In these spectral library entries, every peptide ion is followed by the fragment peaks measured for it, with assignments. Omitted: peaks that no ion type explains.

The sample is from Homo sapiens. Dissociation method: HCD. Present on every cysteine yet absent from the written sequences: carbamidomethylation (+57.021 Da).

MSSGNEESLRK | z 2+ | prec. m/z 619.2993
mz=102.0558 ab=18 annotation=immonium E
mz=104.0536 ab=93 annotation=immonium M
mz=129.1028 ab=100 annotation=y1-H2O
mz=130.0869 ab=54 annotation=y1-NH3
mz=147.0766 ab=10 annotation=internal SS-CO
mz=147.1134 ab=93 annotation=y1
mz=175.0712 ab=10 annotation=internal SS
mz=183.1129 ab=10 annotation=internal SL-H2O
mz=191.0855 ab=85 annotation=a2
mz=201.0697 ab=20 annotation=b2-H2O
mz=201.1245 ab=21 annotation=internal SL
mz=219.0809 ab=51 annotation=b2
mz=244.0919 ab=11 annotation=internal NE
mz=288.1018 ab=23 annotation=b3-H2O
mz=303.2155 ab=23 annotation=y2
mz=416.2962 ab=11 annotation=y3
mz=438.2314 ab=11 annotation=y7^2
mz=466.7432 ab=26 annotation=y8^2
mz=501.2576 ab=17 annotation=y9-H2O^2
mz=501.7536 ab=25 annotation=y9-NH3^2
mz=503.3332 ab=50 annotation=y4
mz=510.2614 ab=77 annotation=y9^2
mz=544.7711 ab=9 annotation=y10-H2O^2
mz=553.7778 ab=58 annotation=y10^2
mz=632.3760 ab=54 annotation=y5
mz=761.4193 ab=40 annotation=y6
mz=875.4624 ab=24 annotation=y7
mz=932.4863 ab=52 annotation=y8
mz=1019.5156 ab=72 annotation=y9
mz=1089.5146 ab=8 annotation=y10-NH3
mz=1106.5470 ab=56 annotation=y10
Probability correct: 99%